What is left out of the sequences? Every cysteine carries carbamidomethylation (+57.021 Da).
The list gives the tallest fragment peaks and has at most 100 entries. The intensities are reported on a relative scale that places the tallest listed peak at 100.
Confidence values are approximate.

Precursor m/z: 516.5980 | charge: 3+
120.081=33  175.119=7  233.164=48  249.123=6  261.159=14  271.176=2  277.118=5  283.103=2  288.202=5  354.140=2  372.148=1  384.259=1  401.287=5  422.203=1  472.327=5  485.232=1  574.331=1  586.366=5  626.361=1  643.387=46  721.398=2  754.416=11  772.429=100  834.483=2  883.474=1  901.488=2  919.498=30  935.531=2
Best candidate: WAIPHMQPDSPLR, possible or LFAIEEEYYTIR as its M+1 isotope, unlikely
Observed mass: 1546.772 Da
Peak labels for the first candidate:
* 175.119 = y1
* 271.176 = y2-NH3
* 288.202 = y2

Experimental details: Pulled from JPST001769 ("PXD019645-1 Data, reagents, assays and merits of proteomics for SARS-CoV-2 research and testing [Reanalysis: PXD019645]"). Proteins were cut into peptides with trypsin. Instrument = Orbitrap Fusion Lumos.